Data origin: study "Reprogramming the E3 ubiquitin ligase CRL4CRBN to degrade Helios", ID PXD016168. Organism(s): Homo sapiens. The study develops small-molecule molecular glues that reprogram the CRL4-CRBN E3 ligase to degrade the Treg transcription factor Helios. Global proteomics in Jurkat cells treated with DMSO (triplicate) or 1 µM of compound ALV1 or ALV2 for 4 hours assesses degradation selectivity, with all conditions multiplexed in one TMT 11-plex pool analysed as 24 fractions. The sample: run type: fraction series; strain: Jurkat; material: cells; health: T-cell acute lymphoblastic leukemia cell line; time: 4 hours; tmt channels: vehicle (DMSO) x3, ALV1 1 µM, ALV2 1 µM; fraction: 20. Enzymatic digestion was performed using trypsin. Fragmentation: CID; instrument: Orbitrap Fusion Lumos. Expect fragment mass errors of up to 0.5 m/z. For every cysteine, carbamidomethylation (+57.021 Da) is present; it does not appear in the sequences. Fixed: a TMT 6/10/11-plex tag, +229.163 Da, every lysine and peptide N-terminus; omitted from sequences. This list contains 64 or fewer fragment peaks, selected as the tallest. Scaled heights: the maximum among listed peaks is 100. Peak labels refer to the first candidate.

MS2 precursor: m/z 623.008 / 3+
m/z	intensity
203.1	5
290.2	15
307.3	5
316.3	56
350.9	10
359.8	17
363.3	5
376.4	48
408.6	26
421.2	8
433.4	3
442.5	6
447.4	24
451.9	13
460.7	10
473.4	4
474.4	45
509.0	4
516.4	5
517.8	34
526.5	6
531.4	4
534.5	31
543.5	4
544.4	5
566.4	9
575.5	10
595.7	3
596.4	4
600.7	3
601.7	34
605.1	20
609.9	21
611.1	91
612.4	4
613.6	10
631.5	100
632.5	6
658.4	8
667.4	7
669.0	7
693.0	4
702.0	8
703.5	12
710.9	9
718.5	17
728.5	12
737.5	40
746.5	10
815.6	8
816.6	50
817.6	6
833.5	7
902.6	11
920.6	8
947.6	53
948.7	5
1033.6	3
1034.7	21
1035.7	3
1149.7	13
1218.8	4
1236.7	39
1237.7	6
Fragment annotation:
631.5: y4
316.3: y4 2+
947.6: b6
816.6: b5
376.4: y1
474.4: b6 2+
737.5: b12-H2O 2+
1236.7: b9
517.8: b7 2+
534.5: y3
447.4: y2
1034.7: b7
609.9: b9-H2O 2+
718.5: y5
359.8: y5 2+
1149.7: b8
451.9: y7-H2O 2+
703.5: b4
902.6: y7-H2O
746.5: b12 2+
613.6: y4-H2O
460.7: y7 2+
575.5: b8 2+
566.4: b8-H2O 2+
710.9: b11 2+
702.0: b11-H2O 2+
658.4: b10-H2O 2+
920.6: y7
815.6: y6-H2O
833.5: y6
667.4: b10 2+
632.5: y4 isotope
1237.7: b9 isotope
442.5: b2
526.5: y8 2+
817.6: b5 isotope
516.4: y3-H2O
948.7: b6 isotope
543.5: b3
509.0: b7-H2O 2+
1218.8: b9-H2O
1035.7: b7 isotope
1033.6: y8-H2O
Sequence: VLTCIMSDSPSAK
How sure: very high
PTMs: only the fixed ones
Monoisotopic mass: 1865.9997 Da
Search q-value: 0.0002
Source protein: Neurobeachin-like protein 2 (NBEAL2, Q6ZNJ1)
Location: 387-399
Species: Homo sapiens
Precursor neutral mass: 1866.002 Da